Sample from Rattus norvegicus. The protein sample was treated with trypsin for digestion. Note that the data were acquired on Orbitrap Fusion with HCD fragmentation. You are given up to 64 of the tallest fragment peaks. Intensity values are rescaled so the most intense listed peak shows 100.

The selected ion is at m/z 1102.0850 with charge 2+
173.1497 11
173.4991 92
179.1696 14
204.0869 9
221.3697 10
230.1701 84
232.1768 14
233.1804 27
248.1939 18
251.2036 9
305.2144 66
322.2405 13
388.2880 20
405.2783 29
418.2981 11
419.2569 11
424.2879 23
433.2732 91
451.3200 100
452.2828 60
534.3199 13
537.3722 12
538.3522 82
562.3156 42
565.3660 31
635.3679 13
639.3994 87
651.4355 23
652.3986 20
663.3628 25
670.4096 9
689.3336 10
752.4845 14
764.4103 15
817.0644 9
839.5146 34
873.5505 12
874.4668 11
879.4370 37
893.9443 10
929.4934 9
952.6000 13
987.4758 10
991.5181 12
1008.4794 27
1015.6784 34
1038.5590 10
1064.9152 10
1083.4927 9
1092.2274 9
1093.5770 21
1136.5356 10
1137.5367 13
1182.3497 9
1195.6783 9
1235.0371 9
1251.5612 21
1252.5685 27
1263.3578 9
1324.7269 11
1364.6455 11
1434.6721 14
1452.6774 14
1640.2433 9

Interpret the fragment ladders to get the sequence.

The precursor has m/z 1102.0850 and charge 2+, which gives a neutral mass of 2202.155 Da.

y series, C-terminal residue first, counted from water plus a proton (19.018):
y1 451.3200: +432.3022 = K(+304.21)
y2 538.3522: +87.0322 = S
y3 639.3994: +101.0472 = T
y4 752.4845: +113.0851 = L/I
y5 839.5146: +87.0301 = S
y6 952.6000: +113.0854 = L/I
y8 1195.6783: +243.0783 = possibly D + Q, or E + N
y9 1324.7269: +129.0486 = E
Last y ion to whole peptide (MH+): 878.44 = an open gap

Stepping through the b ions from the N-terminus, beginning from a proton (1.007):
b1 433.2732: +432.2659 = Q with the terminal +304.21
b2 562.3156: +129.0424 = E
b3 663.3628: +101.0472 = T
b4 764.4103: +101.0475 = T
b5 879.4370: +115.0267 = D
b6 1008.4794: +129.0424 = E
b7 1136.5356: +128.0562 = Q
b8 1251.5612: +115.0256 = D
b9 1364.6455: +113.0843 = L/I

So the match is [+304.2071]-QETTDEQDLSITSK[+304.2071], and its mass works out to 2202.151 Da. The masses do not tell L from I, so that choice is not read from the ladders.

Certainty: high, 99%
Peak annotations:
305.2144  intact tag
405.2783  a(1)
433.2732  b(1)
451.3200  y(1)
534.3199  y(7)++
538.3522  y(2)
562.3156  b(2)
635.3679  a(3)
639.3994  y(3)
663.3628  b(3)
752.4845  y(4)
764.4103  b(4)
839.5146  y(5)
879.4370  b(5)
952.6000  y(6)
1008.4794  b(6)
1093.5770  precursor-NH3++
1136.5356  b(7)
1137.5367  b(7) iso1
1195.6783  y(8)
1251.5612  b(8)
1252.5685  b(8) iso1
1324.7269  y(9)
1364.6455  b(9)